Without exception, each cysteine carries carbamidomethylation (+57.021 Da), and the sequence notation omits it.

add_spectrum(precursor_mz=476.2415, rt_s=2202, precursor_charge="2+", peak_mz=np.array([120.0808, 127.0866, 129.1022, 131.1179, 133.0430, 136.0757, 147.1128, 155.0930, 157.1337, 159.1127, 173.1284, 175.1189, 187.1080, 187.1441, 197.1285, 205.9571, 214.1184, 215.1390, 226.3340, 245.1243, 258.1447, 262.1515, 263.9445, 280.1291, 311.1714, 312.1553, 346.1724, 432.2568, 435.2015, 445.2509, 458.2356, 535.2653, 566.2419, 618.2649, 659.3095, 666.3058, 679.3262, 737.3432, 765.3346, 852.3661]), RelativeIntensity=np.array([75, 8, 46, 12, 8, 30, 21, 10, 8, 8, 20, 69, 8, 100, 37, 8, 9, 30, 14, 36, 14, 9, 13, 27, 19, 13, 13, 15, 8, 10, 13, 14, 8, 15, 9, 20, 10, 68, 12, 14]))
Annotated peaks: 175.1189 is y1, 535.2653 is y4, 666.3058 is y5, 737.3432 is y6, 215.1390 is b2, 197.1285 is b2-H2O, 187.1441 is a2
Interpretation: TLAMTMQR (high)
Modifications: none
Molecular formula: C38H70N12O12S2
Explained intensity: 38%
Bond coverage: 4 of 7
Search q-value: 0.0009
Protein: Phosphatase and actin regulator 1 (Phactr1, P62024)
Protein positions: 319-326
Measured neutral mass: 950.468 Da

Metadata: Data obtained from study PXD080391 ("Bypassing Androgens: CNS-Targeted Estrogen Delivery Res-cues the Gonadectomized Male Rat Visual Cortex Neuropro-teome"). The sample under study is from Rattus norvegicus. Experimental condition: strain: Brown Norway; material: visual cortex. Proteolysis was carried out with trypsin. Mass spectrometer used: Orbitrap Exploris 480.